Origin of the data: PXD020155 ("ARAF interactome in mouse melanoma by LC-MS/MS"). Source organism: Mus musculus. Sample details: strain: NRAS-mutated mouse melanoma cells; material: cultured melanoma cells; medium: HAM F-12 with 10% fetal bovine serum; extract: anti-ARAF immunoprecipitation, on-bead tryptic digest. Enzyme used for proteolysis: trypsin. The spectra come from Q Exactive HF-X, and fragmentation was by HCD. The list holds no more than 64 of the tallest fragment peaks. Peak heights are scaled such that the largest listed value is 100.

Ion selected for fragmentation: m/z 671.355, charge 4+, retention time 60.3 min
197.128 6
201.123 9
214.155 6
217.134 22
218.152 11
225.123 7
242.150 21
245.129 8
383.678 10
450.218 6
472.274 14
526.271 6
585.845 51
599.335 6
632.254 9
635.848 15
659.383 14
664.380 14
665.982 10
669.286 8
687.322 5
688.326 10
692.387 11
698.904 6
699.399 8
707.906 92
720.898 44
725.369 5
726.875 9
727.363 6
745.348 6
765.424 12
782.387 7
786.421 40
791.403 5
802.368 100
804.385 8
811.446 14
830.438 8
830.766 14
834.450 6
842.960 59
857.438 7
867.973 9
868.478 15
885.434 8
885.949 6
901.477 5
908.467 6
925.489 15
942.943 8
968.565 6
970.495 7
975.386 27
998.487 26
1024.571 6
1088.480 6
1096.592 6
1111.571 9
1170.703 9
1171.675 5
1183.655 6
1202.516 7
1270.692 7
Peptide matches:
* [Acetyl]-STARTENPVIMGLSSQNGQLRGPVK (90%)
PTMs: acetylation on the N-terminus; Monoisotopic mass: 2681.3919 Da; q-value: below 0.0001; Source protein: Probable ATP-dependent RNA helicase DDX6 (Ddx6, P54823); Residues: 2-26; Observed mass: 2681.391 Da
Fragment assignments: {"b8²⁺": 450.218, "y12²⁺": 635.848, "b6": 688.326, "y13²⁺": 692.387, "y14²⁺": 720.898, "y15²⁺": 786.421, "b7": 802.368, "y16-NH3²⁺": 834.450, "y16²⁺": 842.960, "y9": 968.565, "a9": 970.495, "b9": 998.487, "b10": 1111.571, "y11": 1183.655, "y12": 1270.692}
Likely co-fragmented peptide: KDASDDLDDLNFFNQKK, charge 3, m/z 671.66; its peaks: b6 632.254, y5 664.380, y6 811.446, y7 925.489, b9 975.386, b10 1088.480, b11 1202.516